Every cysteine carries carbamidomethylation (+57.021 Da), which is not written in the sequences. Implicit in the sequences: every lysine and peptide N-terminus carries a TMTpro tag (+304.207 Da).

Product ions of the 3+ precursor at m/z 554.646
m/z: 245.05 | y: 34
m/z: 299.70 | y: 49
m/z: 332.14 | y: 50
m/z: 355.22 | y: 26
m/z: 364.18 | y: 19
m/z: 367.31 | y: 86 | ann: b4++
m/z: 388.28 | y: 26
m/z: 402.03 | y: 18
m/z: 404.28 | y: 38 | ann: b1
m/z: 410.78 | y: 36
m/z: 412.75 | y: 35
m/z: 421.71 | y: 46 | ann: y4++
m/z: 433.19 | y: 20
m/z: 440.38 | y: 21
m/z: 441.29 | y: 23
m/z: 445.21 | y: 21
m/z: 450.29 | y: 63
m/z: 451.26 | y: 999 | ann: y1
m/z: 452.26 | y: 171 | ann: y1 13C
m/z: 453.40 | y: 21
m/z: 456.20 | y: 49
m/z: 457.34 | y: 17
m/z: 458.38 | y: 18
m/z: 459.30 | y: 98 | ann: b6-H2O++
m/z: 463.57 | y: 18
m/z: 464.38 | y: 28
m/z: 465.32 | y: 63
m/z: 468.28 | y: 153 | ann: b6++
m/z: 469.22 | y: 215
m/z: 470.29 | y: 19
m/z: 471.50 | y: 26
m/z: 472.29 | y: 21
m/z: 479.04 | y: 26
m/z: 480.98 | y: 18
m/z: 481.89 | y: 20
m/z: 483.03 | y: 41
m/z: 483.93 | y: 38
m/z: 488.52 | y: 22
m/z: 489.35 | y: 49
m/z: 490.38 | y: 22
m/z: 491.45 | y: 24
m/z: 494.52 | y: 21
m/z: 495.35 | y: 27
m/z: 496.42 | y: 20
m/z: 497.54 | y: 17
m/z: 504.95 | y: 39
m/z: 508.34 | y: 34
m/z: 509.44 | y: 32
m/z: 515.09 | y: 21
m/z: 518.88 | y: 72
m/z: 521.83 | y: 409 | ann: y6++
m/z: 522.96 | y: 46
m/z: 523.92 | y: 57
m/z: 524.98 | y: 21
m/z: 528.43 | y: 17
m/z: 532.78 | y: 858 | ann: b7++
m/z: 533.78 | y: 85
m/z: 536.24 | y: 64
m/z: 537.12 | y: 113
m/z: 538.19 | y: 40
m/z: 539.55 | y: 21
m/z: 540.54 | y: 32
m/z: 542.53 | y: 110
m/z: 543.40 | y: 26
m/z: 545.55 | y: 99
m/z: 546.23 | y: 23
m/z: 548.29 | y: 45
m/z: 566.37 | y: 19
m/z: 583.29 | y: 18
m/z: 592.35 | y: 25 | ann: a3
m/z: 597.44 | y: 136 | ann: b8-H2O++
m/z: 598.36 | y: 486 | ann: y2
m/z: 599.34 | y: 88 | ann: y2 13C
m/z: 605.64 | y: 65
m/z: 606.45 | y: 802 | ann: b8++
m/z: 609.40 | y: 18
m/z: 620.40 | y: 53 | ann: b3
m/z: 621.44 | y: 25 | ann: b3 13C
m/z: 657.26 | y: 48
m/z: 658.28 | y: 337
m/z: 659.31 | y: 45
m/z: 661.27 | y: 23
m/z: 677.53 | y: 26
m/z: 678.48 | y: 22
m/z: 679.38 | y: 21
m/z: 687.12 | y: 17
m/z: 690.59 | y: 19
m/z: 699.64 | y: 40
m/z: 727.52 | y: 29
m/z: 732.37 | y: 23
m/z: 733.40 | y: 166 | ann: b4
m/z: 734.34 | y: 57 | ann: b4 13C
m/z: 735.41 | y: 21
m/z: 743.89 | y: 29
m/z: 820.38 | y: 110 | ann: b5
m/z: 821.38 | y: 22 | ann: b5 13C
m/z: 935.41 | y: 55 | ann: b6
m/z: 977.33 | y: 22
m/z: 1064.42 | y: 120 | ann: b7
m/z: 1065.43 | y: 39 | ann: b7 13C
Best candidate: VSEISDEFK
Estimated confidence: 99%
Mods: only the fixed ones
Chemical formula: C62[13C]14H122N12[15N]4O24
Bond coverage: 7 of 8
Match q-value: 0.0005
Organism: Homo sapiens
Peptide ends: one end was not made by the enzyme
Order taken from the database: S2-E3

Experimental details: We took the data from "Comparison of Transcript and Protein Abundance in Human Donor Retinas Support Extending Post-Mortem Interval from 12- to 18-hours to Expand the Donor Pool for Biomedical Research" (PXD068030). The sample derives from Homo sapiens. Sample conditions: material: retina (macular punch inferior to fovea); mixed in multiplex: post-mortem interval 12 h and 18 h, 7 donors; fraction: high pH fraction 22% acetonitrile. Enzyme used for proteolysis: trypsin. The mass spectrometer used was Orbitrap Eclipse, with CID as the fragmentation method. The fragment scans are low resolution (about ±0.5 m/z).